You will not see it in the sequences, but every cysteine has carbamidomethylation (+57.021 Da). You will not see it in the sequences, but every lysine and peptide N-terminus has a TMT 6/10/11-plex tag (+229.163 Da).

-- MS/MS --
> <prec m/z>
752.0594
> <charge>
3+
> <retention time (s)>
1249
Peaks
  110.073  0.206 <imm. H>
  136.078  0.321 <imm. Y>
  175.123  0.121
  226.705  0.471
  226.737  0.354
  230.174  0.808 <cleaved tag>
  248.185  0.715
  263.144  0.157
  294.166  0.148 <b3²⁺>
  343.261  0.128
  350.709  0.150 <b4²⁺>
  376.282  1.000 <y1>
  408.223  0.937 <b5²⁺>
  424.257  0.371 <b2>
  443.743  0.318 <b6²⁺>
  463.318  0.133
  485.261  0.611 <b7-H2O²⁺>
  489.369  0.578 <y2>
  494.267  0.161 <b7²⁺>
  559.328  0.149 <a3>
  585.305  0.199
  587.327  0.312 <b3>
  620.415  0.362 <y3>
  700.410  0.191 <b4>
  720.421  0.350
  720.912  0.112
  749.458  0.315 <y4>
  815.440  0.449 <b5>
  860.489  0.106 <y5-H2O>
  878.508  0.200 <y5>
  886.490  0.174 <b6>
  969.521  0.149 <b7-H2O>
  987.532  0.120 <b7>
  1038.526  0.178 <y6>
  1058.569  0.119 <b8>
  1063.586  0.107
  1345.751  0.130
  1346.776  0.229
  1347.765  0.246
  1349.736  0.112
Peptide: GHYLN[Deamidated]ATAGTCEEMIK 50%; or GHYLN[Deamidated]ATAGTCEEMLK 50%
These differ only by I and L, which have the same mass.
Neutral mass: 2253.156 Da

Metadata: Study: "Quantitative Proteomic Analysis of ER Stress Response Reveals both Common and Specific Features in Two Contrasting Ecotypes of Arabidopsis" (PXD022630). The origin of the sample is Arabidopsis thaliana. Sample conditions: material: whole seedlings. Protease: trypsin. Run on Q Exactive, fragmented with HCD.